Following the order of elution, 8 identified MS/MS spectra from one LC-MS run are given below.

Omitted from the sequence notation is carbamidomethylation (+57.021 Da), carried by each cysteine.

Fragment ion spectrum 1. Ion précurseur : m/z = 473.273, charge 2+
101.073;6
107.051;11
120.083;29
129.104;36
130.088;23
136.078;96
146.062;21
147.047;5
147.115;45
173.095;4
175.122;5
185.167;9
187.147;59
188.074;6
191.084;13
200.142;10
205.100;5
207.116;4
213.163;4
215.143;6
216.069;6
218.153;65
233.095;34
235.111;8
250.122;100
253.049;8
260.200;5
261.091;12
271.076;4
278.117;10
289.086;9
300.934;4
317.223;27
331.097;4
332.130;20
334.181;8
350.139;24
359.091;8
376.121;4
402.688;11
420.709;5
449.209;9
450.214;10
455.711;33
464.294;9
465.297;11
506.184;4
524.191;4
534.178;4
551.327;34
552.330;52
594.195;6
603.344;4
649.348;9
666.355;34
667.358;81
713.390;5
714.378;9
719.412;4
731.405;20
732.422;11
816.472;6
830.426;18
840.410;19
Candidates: {"TIQEDVIK": "fairly high, 95%"}
PTMs: none
Elemental formula: C41H72N10O15
Calculated mass: 944.5179 Da
Protein match: Pyridoxal phosphate homeostasis protein (BTBSAS_30107, A0A1D2LWJ8)
Protein's organism: Brochothrix thermosphacta
Peak identities: [(147.115, "y_1"), (260.200, "y_2"), (603.344, "y_5"), (731.405, "y_6"), (215.143, "b_2"), (129.104, "y_1-18"), (130.088, "y_1-17"), (713.390, "y_6-18"), (714.378, "y_6-17"), (187.147, "a_2"), (101.073, "Q immonium")]
Likely co-fragmented peptide: NYDSFVAK (2+), giving y_2 218.153, b_2 278.117, y_3 317.223, y_4 464.294, y_5 551.327, y_6 666.355

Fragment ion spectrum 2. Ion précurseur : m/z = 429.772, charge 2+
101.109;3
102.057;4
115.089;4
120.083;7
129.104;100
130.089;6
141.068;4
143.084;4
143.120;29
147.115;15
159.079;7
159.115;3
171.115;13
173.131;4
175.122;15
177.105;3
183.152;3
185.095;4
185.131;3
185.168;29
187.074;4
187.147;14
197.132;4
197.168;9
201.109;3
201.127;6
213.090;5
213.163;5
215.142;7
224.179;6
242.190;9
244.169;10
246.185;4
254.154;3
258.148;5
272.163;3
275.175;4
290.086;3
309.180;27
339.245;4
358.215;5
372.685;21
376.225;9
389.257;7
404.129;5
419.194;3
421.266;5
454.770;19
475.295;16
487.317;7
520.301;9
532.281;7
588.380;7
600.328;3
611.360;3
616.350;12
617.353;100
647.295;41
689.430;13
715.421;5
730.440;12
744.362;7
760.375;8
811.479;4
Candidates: {"KLPMLTR": "high, 98%"}
PTMs: none
Elemental formula: C38H71N11O9S
Calculated mass: 857.5157 Da
Peak identities: [(175.122, "y_1"), (389.257, "y_3"), (520.301, "y_4"), (617.353, "y_5"), (309.180, "y_5(2+)"), (730.440, "y_6"), (242.190, "b_2"), (339.245, "b_3"), (600.328, "y_5-17"), (224.179, "b_2-18"), (101.109, "a_1")]

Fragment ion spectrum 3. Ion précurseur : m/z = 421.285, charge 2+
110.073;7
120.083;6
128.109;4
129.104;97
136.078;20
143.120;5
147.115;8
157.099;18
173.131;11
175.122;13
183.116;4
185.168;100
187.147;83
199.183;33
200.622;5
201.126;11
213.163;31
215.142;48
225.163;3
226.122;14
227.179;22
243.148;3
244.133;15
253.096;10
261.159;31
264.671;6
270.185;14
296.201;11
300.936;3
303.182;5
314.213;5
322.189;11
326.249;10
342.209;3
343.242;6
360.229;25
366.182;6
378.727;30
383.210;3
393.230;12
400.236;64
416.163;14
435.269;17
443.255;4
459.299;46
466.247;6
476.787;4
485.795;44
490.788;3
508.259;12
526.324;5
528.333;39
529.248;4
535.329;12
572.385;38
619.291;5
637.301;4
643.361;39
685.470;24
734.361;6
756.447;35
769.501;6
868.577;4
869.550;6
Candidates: {"GVIIVVNK": "high, 99%"}
PTMs: none
Elemental formula: C39H72N10O10
Calculated mass: 840.5433 Da
Peak identities: [(147.115, "y_1"), (261.159, "y_2"), (360.229, "y_3"), (459.299, "y_4"), (572.385, "y_5"), (685.470, "y_6"), (343.242, "y_6(2+)"), (157.099, "b_2"), (270.185, "b_3"), (243.148, "y_2-18"), (244.133, "y_2-17"), (129.104, "a_2"), (326.249, "VII internal")]
Likely co-fragmented peptide: YDHLPEDAFR (3+), giving y_1 175.122, y_2 322.189, y_3 393.230, b_3 416.163, y_4 508.259, b_4 529.248, y_5 637.301, y_6 734.361

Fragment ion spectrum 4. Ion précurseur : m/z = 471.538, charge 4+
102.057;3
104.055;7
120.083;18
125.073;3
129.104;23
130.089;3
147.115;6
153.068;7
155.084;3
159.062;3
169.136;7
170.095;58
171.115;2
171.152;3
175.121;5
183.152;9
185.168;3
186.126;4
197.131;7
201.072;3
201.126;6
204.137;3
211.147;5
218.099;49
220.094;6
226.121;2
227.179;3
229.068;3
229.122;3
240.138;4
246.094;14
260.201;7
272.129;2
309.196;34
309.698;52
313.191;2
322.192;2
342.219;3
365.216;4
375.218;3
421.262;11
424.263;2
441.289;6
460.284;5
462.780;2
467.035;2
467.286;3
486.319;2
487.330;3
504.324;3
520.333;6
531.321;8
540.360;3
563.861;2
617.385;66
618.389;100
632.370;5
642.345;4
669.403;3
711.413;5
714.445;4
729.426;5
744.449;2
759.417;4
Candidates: {"KNVVVEKPIFPTAAELK": "fairly high, 90%"}
PTMs: none
Elemental formula: C88H147N21O24
Calculated mass: 1882.0928 Da
Protein match: Gfo/Idh/MocA family oxidoreductase (BTBSAS_160018, A0A1D2KBP8)
Protein's organism: Brochothrix thermosphacta
Peak identities: [(147.115, "y_1"), (260.201, "y_2"), (460.284, "y_4"), (531.321, "y_5"), (632.370, "y_6"), (729.426, "y_7"), (365.216, "y_7(2+)"), (342.219, "b_3"), (441.289, "b_4"), (540.360, "b_5"), (669.403, "b_6"), (504.324, "b_9(2+)"), (129.104, "y_1-18"), (130.089, "y_1-17"), (711.413, "y_7-18"), (226.121, "b_2-17"), (424.263, "b_4-17"), (617.385, "b_11-18(2+)"), (467.035, "prec-18(4+)"), (102.057, "E immonium"), (120.083, "F immonium"), (467.286, "prec-18(4+) iso1")]

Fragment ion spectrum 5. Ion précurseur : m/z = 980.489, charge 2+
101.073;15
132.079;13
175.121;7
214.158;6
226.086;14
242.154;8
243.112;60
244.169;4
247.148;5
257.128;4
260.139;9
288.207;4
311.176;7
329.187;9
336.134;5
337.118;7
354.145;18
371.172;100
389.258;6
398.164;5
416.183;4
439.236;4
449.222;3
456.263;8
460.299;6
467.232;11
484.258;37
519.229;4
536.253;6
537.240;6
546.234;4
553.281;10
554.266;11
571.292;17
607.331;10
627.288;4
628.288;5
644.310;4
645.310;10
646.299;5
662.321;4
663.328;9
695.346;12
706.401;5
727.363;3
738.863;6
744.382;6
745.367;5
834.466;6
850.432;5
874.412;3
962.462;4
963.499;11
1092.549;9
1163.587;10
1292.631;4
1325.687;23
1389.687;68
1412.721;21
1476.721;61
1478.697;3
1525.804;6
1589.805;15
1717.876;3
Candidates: {"NQQISPEAEEQVM(+15.99)ATLR": "high, 99%"}
PTMs: oxidation on M13
Elemental formula: C80H134N24O31S
Calculated mass: 1958.9368 Da
Protein match: Chaperone protein ClpB (clpB, A0A2X0QM83)
Protein's organism: Brochothrix thermosphacta
Peak identities: [(175.121, "y_1"), (288.207, "y_2"), (389.258, "y_3"), (607.331, "y_5"), (706.401, "y_6"), (834.466, "y_7"), (963.499, "y_8"), (1092.549, "y_9"), (1163.587, "y_10"), (1292.631, "y_11"), (1389.687, "y_12"), (695.346, "y_12(2+)"), (1476.721, "y_13"), (738.863, "y_13(2+)"), (1589.805, "y_14"), (1717.876, "y_15"), (243.112, "b_2"), (371.172, "b_3"), (484.258, "b_4"), (571.292, "b_5"), (1325.687, "y_12-64"), (1412.721, "y_13-64"), (1525.804, "y_14-64"), (850.432, "y_15-18(2+)"), (226.086, "b_2-17"), (354.145, "b_3-17"), (467.232, "b_4-17"), (553.281, "b_5-18"), (554.266, "b_5-17"), (456.263, "a_4"), (214.158, "QI-28 internal"), (242.154, "QI internal"), (257.128, "QQ internal"), (311.176, "QIS-18 internal"), (329.187, "QIS internal"), (101.073, "Q immonium")]

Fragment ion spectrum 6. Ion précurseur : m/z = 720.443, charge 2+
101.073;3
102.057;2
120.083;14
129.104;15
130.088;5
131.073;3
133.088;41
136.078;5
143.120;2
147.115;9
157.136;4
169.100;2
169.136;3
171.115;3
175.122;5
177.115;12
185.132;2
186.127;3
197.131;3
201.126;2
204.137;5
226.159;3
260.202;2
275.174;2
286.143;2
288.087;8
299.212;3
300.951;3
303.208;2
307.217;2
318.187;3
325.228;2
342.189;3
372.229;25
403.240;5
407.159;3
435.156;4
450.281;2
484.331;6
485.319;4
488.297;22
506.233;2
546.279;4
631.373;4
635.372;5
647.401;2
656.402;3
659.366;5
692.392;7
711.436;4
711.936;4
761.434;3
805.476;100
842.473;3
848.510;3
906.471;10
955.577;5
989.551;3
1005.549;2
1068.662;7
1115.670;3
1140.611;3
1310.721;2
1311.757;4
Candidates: {"KPVGAILFEIPAGK": "high, 99%"}
PTMs: none
Elemental formula: C69H114N16O17
Calculated mass: 1438.8548 Da
Protein match: NUDIX hydrolase (CNY62_09705, A0A1D2LV74)
Protein's organism: Brochothrix thermosphacta
Peak identities: [(147.115, "y_1"), (204.137, "y_2"), (275.174, "y_3"), (372.229, "y_4"), (485.319, "y_5"), (761.434, "y_7"), (1115.670, "y_11"), (656.402, "y_13(2+)"), (226.159, "b_2"), (325.228, "b_3"), (955.577, "b_9"), (1068.662, "b_10"), (129.104, "y_1-18"), (130.088, "y_1-17"), (307.217, "b_3-18"), (711.436, "prec-18(2+)"), (711.936, "prec-17(2+)"), (102.057, "E immonium"), (120.083, "F immonium")]
Likely co-fragmented peptide: KGIYEGLEVFGVK (2+), giving b_2 186.127, b_3 299.212, y_3 303.208, y_4 450.281, b_9 989.551, y_10 1140.611, y_12 1310.721

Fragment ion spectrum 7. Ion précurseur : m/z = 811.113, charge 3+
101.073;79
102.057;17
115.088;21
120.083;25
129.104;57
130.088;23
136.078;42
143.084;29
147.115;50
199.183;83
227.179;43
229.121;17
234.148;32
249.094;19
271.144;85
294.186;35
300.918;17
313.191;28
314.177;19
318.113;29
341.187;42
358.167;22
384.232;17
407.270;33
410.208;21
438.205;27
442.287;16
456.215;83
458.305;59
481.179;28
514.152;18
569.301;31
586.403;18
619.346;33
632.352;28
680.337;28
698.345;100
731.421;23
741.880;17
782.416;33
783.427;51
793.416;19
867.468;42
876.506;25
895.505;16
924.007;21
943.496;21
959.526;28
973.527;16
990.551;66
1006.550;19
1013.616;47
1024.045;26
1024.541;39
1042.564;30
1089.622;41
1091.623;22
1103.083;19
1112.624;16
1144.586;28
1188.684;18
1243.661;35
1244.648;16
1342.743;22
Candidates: {"ILDDTTEKVEVVVNNNQILFK": "fairly high, 90%"}
PTMs: none
Elemental formula: C108H179N27O36
Calculated mass: 2430.3006 Da
Peak identities: [(147.115, "y_1"), (294.186, "y_2"), (407.270, "y_3"), (876.506, "y_7"), (990.551, "y_8"), (1089.622, "y_9"), (1188.684, "y_10"), (1103.083, "y_19(2+)"), (227.179, "b_2"), (1144.586, "b_10"), (1243.661, "b_11"), (1342.743, "b_12"), (129.104, "y_1-18"), (130.088, "y_1-17"), (973.527, "y_8-17"), (199.183, "a_2"), (313.191, "VVN internal"), (101.073, "Q immonium"), (102.057, "E immonium"), (120.083, "F immonium")]

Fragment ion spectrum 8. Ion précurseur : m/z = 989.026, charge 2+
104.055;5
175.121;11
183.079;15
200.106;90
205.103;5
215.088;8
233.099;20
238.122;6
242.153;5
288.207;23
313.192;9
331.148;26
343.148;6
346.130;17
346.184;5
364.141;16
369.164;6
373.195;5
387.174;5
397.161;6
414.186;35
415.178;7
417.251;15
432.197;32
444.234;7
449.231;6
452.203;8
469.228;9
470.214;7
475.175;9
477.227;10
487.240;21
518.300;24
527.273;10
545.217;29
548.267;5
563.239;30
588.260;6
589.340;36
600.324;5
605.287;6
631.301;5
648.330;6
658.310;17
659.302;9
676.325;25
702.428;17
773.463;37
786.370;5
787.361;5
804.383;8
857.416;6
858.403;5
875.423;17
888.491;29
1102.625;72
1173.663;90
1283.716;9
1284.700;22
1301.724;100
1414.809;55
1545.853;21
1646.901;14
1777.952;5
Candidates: {"AQMTMIQAITDALATELR": "high, 99%"}
PTMs: none
Elemental formula: C83H145N23O28S2
Calculated mass: 1976.0071 Da
Protein match: Alpha-ketoacid dehydrogenase subunit beta (pdhB, A0A1D2LSI4)
Protein's organism: Brochothrix thermosphacta
Peak identities: [(175.121, "y_1"), (288.207, "y_2"), (417.251, "y_3"), (518.300, "y_4"), (589.340, "y_5"), (702.428, "y_6"), (773.463, "y_7"), (888.491, "y_8"), (1102.625, "y_10"), (1173.663, "y_11"), (1301.724, "y_12"), (1414.809, "y_13"), (1545.853, "y_14"), (1646.901, "y_15"), (1777.952, "y_16"), (200.106, "b_2"), (331.148, "b_3"), (432.197, "b_4"), (563.239, "b_5"), (676.325, "b_6"), (804.383, "b_7"), (875.423, "b_8"), (1283.716, "y_12-18"), (1284.700, "y_12-17"), (183.079, "b_2-17"), (414.186, "b_4-18"), (658.310, "b_6-18"), (659.302, "b_6-17"), (786.370, "b_7-18"), (787.361, "b_7-17"), (857.416, "b_8-18"), (858.403, "b_8-17"), (648.330, "a_6"), (205.103, "MT-28 internal"), (215.088, "MT-18 internal"), (233.099, "MT internal"), (242.153, "IQ internal"), (313.192, "IQA internal"), (346.130, "MTM-18 internal"), (346.184, "TMI internal"), (364.141, "MTM internal"), (373.195, "MIQ internal"), (444.234, "MIQA internal"), (477.227, "MTMI internal"), (104.055, "M immonium")]

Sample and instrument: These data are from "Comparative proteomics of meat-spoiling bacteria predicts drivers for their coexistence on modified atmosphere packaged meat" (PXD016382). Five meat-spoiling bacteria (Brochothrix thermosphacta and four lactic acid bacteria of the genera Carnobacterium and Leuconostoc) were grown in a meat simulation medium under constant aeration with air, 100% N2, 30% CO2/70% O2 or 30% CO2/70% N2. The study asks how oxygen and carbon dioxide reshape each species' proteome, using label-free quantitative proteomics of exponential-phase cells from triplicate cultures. Experimental condition: material: bacterial cells; medium: meat simulation medium; time: exponential growth phase. Enzyme: trypsin. Spectra from Q Exactive HF-X, fragmentation method HCD.